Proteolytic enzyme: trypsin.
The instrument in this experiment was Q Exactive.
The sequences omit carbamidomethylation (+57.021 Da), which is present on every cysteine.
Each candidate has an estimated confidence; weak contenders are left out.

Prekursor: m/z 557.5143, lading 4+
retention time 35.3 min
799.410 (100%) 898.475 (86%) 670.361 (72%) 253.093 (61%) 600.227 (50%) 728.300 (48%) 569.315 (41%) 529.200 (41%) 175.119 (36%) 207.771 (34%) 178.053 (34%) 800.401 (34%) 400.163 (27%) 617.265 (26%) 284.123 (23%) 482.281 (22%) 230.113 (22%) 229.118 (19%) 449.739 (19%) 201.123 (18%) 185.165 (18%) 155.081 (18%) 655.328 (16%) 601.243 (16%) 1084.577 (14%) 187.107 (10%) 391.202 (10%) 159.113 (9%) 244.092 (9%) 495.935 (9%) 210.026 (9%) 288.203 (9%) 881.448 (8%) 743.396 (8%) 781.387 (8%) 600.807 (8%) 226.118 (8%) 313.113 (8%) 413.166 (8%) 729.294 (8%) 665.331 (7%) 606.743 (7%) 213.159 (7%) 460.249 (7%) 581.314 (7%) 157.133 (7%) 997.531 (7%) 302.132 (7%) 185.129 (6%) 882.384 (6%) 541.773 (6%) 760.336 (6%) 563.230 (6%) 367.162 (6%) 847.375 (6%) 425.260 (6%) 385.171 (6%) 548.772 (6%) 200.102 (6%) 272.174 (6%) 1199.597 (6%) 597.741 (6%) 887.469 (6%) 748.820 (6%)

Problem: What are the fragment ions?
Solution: int SV-CO = 159.113; y1+ = 175.119; int SV = 187.107; int AQ = 200.102; int VE-CO = 201.123; int VE = 229.118; int TQ = 230.113; int QD = 244.092; b2+ = 253.093; int DSV-H2O = 284.123; y2+ = 288.203; int DSV = 302.132; y7-H2O++ = 391.202; b3+ = 400.163; y3+ = 425.260; y8++ = 449.739; y4+ = 482.281; b4+ = 529.200; b10-H2O++ = 563.230; y5+ = 569.315; b11-H2O++ = 606.743; y12-H2O++ = 655.328; y6+ = 670.361; b6+ = 728.300; y7-H2O+ = 781.387; y7+ = 799.410; y8-NH3+ = 881.448; b8-H2O+ = 882.384; y8+ = 898.475; y9+ = 997.531; y10+ = 1084.577; y11+ = 1199.597

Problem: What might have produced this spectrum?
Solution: DHFEAQATQDSVVETSGHLR
Chance of being right: 99%